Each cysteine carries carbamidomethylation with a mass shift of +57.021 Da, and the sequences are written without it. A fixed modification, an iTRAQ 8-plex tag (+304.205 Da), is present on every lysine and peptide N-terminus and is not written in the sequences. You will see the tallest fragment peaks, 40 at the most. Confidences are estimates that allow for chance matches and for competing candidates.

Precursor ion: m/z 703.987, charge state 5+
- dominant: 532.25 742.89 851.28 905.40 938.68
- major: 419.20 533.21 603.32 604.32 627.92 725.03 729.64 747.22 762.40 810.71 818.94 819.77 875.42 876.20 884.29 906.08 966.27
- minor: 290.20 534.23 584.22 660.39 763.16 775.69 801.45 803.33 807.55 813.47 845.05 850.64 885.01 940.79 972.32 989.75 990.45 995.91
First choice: DKW[+31.9898]LAPDGLIFPDRATLYVTAIEDR [likely]
What each peak is:
y2: 290.20
y3: 419.20
y4: 532.25
y4+i: 533.21
y5: 603.32
y5+i: 604.32
b5^2: 627.92
b8^2 or y13^2: 762.40
y14-H2O^2: 801.45
y7: 803.33
y14^2: 810.71
b16^3: 813.47
b9^2: 818.94
y15^2: 884.29
b18^3: 905.40
y16^2: 940.79
b21^3: 995.91

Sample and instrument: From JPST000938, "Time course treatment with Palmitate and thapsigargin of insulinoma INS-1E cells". Biological source: Rattus rattus. Sample details: material: INS-1E insulinoma cells; strain: INS-1E. Digestion protease: trypsin. Spectra from LTQ Orbitrap Velos, fragmentation method CID. Fragment masses are of low resolution, good to about 0.5 m/z.